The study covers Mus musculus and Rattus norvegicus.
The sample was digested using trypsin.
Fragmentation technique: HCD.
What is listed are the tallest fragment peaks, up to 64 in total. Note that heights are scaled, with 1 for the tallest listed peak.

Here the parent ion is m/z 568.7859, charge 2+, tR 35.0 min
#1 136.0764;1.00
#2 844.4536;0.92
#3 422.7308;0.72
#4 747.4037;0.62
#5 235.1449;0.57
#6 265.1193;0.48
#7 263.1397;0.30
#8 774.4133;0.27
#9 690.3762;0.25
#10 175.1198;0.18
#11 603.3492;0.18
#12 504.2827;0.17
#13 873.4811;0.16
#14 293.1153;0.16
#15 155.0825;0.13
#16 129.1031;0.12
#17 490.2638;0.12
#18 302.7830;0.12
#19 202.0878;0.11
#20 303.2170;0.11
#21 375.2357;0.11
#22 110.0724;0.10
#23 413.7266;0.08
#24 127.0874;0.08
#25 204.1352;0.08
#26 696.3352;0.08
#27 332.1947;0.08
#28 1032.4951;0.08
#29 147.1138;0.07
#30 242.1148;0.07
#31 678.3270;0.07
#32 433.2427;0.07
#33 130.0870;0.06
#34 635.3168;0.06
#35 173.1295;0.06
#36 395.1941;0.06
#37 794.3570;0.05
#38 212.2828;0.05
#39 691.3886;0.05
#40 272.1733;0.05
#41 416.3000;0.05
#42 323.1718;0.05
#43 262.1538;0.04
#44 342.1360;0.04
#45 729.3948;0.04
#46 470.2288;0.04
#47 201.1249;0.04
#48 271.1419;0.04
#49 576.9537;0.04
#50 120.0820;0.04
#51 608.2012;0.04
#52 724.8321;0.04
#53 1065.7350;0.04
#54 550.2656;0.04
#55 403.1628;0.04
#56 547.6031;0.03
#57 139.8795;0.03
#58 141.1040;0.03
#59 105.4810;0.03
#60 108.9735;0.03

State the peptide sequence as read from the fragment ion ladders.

Given a precursor m/z of 568.7859 and a charge of 2+, the neutral mass equals 1135.557 Da.

Here is the y series, read from the C-terminus and starting from water plus a proton (19.018):
y1 175.1198: +156.1020 = R
y2 262.1538: +87.0340 = S
y3 375.2357: +113.0819 = L/I
y4 504.2827: +129.0470 = E
y5 603.3492: +99.0665 = V
y6 690.3762: +87.0270 = S
y7 747.4037: +57.0275 = G
y8 844.4536: +97.0499 = P
Difference between MH+ and the last y ion: 292.11 = a gap consistent with E + Y

These steps get as far as {292.11}PGSVELSR, leaving the gaps open. L stands for leucine or isoleucine, which have the same mass.

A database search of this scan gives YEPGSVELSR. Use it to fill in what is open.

292.11 = YE (calculated 292.106)
Whole peptide: calculated 1135.551 Da, measured 1135.557.

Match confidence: very strong
Peak assignments:
y1: 175.1198
y2: 262.1538
y3: 375.2357
y4: 504.2827
y5: 603.3492
y6: 690.3762
y7: 747.4037
y8: 844.4536
y8++: 422.7308
b2: 293.1153
y7-H2O: 729.3948
y8-H2O++: 413.7266
a2: 265.1193
int(PG-CO): 127.0874
int(PG): 155.0825
int(LS-CO): 173.1295
int(LS): 201.1249
int(PGS): 242.1148
int(PGSVE): 470.2288
Imm-Y: 136.0764
Probably mixed in: VYVGNLGTGAGK, 2+, precursor 568.31. Ions: y1 147.1138, y2 204.1352, b2 263.1397, y4 332.1947, y5 433.2427, y6 490.2638, y9 774.4133, y10 873.4811